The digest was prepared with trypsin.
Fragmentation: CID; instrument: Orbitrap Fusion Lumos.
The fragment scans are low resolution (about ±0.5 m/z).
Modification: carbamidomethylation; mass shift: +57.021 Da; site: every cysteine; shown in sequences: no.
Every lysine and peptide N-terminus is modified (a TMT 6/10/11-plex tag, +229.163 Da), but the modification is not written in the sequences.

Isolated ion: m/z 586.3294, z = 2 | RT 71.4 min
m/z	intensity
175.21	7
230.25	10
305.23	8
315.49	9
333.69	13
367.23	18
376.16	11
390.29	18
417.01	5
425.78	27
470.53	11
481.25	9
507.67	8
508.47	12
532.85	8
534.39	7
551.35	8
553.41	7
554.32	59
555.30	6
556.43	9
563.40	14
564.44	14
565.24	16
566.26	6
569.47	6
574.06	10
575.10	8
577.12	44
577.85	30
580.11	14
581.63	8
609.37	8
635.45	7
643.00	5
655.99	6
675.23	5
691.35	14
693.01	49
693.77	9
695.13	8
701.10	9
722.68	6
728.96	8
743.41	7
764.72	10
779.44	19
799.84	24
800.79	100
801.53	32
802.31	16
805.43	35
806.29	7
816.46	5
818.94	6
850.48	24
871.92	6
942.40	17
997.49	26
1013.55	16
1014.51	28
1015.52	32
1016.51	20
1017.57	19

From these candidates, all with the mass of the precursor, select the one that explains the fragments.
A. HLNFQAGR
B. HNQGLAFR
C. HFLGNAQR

Answer: B, HNQGLAFR.

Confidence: 0.99
Marked peaks:
577.12: precursor-H2O++
805.43: y7
425.78: b6++
997.49: b7
850.48: b6
779.44: b5
367.23: b1
390.29: b5++
691.35: y6
563.40: y5
333.69: b4++
376.16: y3-NH3
481.25: b2
609.37: b3
175.21: y1
806.29: y7 isotope